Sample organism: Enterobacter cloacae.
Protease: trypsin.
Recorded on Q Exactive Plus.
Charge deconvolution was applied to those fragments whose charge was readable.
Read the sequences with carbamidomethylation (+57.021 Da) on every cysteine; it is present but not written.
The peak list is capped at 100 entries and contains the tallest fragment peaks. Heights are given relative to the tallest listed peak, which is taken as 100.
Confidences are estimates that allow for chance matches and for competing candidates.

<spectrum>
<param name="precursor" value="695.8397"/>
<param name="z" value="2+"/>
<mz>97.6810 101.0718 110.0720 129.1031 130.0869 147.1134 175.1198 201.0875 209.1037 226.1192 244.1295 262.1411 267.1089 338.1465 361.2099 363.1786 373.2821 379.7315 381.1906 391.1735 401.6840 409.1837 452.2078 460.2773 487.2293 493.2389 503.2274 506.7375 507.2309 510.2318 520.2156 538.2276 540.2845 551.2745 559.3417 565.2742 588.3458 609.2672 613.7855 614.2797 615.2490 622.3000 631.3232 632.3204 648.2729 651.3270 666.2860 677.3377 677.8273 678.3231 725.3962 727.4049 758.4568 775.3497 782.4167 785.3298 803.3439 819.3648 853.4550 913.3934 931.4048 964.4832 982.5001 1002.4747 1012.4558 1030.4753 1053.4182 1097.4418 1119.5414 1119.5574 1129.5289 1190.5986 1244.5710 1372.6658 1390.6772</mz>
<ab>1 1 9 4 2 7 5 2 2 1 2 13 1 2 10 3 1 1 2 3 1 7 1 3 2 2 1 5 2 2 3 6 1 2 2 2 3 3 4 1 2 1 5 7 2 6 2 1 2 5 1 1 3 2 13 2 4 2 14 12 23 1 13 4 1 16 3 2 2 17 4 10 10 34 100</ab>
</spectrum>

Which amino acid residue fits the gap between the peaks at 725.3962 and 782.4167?
They sit 57.0205 apart, and that matches glycine (G) (residue mass 57.0215).

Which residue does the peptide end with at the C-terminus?
Residue: lysine (K).

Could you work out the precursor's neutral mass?
The value is 1389.665 Da, the product of (m/z − 1.00728) and 2.

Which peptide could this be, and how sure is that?
EAAHEAGHQVVDK
Est. probability: 99%

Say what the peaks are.
m/z 1390.6772: precursor
m/z 931.4048: b9
m/z 1119.5574: y10
m/z 1030.4753: b10
m/z 853.4550: y8
m/z 782.4167: y7
m/z 982.5001: y9
m/z 262.1411: y2
m/z 913.3934: b9-H2O
m/z 1190.5986: y11
m/z 361.2099: y3
m/z 1244.5710: b12
m/z 110.0720: imm(H)
m/z 147.1134: y1
m/z 409.1837: b4
m/z 538.2276: b5
m/z 631.3232: y12 2+
m/z 506.7375: b10-H2O 2+
m/z 803.3439: b8
m/z 129.1031: y1-H2O
m/z 1002.4747: a10
m/z 613.7855: b12-H2O 2+
m/z 391.1735: b4-H2O
m/z 520.2156: b5-H2O
m/z 460.2773: y4
m/z 609.2672: b6
m/z 507.2309: b10-NH3 2+
m/z 209.1037: internal AH
m/z 201.0875: b2
m/z 130.0869: y1-NH3
m/z 381.1906: a4
m/z 666.2860: b7
m/z 775.3497: a8
m/z 244.1295: a3
m/z 551.2745: y10-H2O 2+
m/z 785.3298: b8-H2O
m/z 510.2318: a5
m/z 565.2742: b11 2+
m/z 648.2729: b7-H2O
m/z 338.1465: internal AHE
m/z 725.3962: y6
m/z 614.2797: b12-NH3 2+
m/z 267.1089: internal HE
m/z 1012.4558: b10-H2O
m/z 101.0718: imm(Q)
m/z 964.4832: y9-H2O

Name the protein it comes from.
Molybdenum cofactor biosynthesis protein B (moaB, A0A7H8UJ15), residues 35 to 47.

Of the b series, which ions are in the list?
b2, b4, b5, b6, b7, b8, b9, b10, b11 and b12.